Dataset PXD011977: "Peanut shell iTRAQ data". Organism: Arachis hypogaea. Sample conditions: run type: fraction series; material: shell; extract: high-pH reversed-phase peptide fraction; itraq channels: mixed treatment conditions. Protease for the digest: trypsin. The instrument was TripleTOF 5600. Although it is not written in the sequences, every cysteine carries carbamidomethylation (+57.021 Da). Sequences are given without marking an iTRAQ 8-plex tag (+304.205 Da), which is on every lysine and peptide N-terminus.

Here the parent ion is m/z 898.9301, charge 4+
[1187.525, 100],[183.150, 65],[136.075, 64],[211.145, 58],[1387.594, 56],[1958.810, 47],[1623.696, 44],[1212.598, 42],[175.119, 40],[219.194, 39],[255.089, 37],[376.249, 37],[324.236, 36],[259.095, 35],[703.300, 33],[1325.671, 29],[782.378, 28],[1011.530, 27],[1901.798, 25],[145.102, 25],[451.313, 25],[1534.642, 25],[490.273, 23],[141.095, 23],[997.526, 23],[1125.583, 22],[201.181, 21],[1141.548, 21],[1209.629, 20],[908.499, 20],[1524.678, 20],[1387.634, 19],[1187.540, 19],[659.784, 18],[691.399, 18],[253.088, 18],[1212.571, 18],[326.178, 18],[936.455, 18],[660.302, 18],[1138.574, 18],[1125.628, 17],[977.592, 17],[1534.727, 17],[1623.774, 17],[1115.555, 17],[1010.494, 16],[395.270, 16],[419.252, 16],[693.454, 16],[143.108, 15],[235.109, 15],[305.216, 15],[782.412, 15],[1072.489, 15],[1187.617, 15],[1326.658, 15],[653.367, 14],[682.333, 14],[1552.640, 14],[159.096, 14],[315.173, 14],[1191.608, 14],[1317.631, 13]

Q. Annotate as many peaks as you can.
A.
1187.525  b7+
136.075  immonium Y
1387.594  b9-H2O+
1958.810  b14+
1623.696  b11+
175.119  y1+
376.249  b1+
703.300  b9++
1325.671  y11+
782.378  y6+
1901.798  b13+
1534.642  b10-H2O+
490.273  y4+
1141.548  y9+
659.784  b8++
1212.571  y10+
1010.494  y8+
1072.489  b6+
1552.640  b10+

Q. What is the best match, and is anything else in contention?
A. AWEEDHDMSFAYDGVPLLAMLDEYAMLR
Est. probability: 99%

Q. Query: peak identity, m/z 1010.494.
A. That's y8+ at m/z 1010.494, in other words the last 8 residues (LDEYAMLR), charge 1+.

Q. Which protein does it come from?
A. 65-kDa microtubule-associated protein (Ahy_B07g088720, A0A444YF82), residues 445 to 472.

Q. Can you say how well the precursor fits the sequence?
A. theoretical_mz=898.9240; error=+6.8 ppm.